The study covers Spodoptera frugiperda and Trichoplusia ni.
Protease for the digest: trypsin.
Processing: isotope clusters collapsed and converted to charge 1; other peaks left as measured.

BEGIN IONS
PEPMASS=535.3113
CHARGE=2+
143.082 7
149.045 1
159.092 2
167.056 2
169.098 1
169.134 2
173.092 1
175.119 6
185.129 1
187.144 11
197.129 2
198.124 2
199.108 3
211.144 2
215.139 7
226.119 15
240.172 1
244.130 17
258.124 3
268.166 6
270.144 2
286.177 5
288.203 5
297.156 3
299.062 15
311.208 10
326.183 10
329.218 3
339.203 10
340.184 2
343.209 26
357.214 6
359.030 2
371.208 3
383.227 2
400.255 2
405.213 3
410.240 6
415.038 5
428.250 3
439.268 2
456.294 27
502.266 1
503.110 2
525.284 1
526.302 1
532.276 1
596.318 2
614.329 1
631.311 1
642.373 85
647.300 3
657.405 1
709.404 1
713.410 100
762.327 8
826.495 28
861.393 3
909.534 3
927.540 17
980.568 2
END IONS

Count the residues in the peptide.
A total of 10 residues.

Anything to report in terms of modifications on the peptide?
No.

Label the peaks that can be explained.
143.082 is b2, 159.092 is immonium W, 169.098 is int(PA), 173.092 is int(AT), 175.119 is y1, 185.129 is int(LA), 187.144 is int(TL-CO), 197.129 is int(TL-H2O), 211.144 is int(LP), 215.139 is int(TL), 226.119 is b3-H2O, 244.130 is b3, 258.124 is int(AW), 268.166 is int(ATL-H2O), 286.177 is int(ATL), 326.183 is y3-NH3, 329.218 is a4, 339.203 is b4-H2O, 343.209 is y3, 357.214 is b4, 371.208 is int(LAW), 400.255 is a5, 410.240 is b5-H2O, 428.250 is b5, 439.268 is y4-NH3, 456.294 is y4, 526.302 is p-H2O^2+, 596.318 is b6-H2O, 614.329 is b6, 642.373 is y5, 709.404 is b7-H2O, 713.410 is y6, 826.495 is y7, 909.534 is y8-H2O, 927.540 is y8, 980.568 is y9-H2O

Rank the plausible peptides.
AATLAWLPAR [0.99]

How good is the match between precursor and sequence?
The calculated value is m/z 535.3113, and the resulting error is 0.0 ppm.

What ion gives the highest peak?
That's y6 at m/z 713.410, in other words the last 6 residues (AWLPAR), charge 1+.

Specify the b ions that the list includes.
b2, b3, b4, b5 and b6.